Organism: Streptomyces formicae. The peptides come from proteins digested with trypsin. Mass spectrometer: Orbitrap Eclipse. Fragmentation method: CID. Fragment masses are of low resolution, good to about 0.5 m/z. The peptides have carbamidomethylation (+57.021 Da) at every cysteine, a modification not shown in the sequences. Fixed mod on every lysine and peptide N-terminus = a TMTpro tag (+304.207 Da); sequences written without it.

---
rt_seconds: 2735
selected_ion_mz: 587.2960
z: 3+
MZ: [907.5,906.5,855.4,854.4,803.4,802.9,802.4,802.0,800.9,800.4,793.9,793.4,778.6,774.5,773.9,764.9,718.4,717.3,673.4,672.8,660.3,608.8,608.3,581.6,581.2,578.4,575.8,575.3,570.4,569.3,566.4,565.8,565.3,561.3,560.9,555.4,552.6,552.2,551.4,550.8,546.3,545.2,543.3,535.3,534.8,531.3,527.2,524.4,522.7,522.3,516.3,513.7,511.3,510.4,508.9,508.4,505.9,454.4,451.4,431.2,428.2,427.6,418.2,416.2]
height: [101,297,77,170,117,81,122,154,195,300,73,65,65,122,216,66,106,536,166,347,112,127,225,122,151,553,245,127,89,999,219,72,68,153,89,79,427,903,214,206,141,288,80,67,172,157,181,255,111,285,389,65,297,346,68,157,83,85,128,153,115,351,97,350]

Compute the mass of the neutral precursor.
With 1.00728 as the proton mass, (m/z − 1.00728) × 3 = 1758.866 Da.

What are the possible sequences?
LICSQHGDEPSGR
Confidence in the match: 99%

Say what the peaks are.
{"y4": 416.2, "y5": 545.2, "y6": 660.3, "y7": 717.3, "y8": 854.4, "y8^2": 427.6, "y10^2": 535.3, "b1": 418.2, "b2": 531.3, "b4": 778.6, "b5": 906.5, "b6^2": 522.3, "b7^2": 550.8, "b8^2": 608.3, "b9^2": 672.8, "b11^2": 764.9, "b12^2": 793.4, "y5 iso1": 546.3, "y7 iso1": 718.4, "y8 iso1": 855.4, "b5 iso1": 907.5}

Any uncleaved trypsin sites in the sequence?
There are none.

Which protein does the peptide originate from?
M14 family metallocarboxypeptidase (J4032_14510, A0ABY3WMN8), residues 97 to 109 (other genes whose proteins hold it: 1).

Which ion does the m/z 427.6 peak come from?
mz=427.6; ion=y8^2; description=the last 8 residues (HGDEPSGR), charge 2+

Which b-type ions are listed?
b1, b2, b4, b5, b6, b7, b8, b9, b11 and b12.